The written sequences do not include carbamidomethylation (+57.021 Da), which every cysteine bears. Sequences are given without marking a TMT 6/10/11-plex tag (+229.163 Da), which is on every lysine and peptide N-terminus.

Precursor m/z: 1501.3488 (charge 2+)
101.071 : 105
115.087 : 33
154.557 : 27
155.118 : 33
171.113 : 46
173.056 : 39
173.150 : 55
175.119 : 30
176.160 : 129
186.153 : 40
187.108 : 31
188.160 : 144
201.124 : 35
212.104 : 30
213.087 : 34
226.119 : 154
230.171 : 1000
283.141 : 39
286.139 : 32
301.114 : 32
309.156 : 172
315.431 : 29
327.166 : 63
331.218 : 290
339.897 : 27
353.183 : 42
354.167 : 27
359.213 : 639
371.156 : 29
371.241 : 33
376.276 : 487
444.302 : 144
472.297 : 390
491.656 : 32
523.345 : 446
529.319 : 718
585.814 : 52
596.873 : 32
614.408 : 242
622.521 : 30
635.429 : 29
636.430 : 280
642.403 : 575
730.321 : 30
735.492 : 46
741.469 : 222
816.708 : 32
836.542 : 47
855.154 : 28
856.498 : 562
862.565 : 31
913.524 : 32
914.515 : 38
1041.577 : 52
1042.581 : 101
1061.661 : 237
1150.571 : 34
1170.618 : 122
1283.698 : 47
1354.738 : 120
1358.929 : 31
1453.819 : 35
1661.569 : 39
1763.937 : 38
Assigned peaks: 376.276 y1 +K; 523.345 y2 +F; 636.430 y3 +L; 735.492 y4 +V; 836.542 y5 +T; 1061.661 y7 +PQ; 359.213 b1 +E; 472.297 b2 +L; 529.319 b3 +G; 642.403 b4 +L; 741.469 b5 +V; 856.498 b6 +D; 913.524 b7 +G; 1041.577 b8 +Q; 1170.618 b9 +E; 1283.698 b10 +L; 1354.738 b11 +A; 1453.819 b12 +V; 331.218 a1; 444.302 a2; 614.408 a4; 171.113 int. LG; 173.056 int. DG; 201.124 int. VT; 226.119 int. PQ; 286.139 int. VAD; 301.114 int. DGQ; 309.156 int. TPQ-H2O; 327.166 int. TPQ; 101.071 immonium Q; 230.171 intact tag
Ranking:
1. ELGLVDGQELAVADVTTPQTVLFK - 0.99
PTMs: only the fixed ones
Calculated monoisotopic mass: 3000.6789 Da
Error: +1.4 ppm
Explained intensity: 84%
Bond coverage: 18 of 23
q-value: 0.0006
Protein's organism: Mus musculus
Neutral mass: 3000.683 Da

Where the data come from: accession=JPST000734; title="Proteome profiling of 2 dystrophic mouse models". The specimen is from Mus musculus. Experimental condition: strain: C57BL/6 background; material: tibialis anterior muscle; health: mixed: healthy and Duchenne muscular dystrophy models; time: 80 weeks of age; multiplexed genotypes: wild type, mdx, mdx52 (3 mice each); fraction: IEF fraction 09. Peptides were produced with trypsin as the protease. Instrument: Q Exactive (fragmentation by HCD).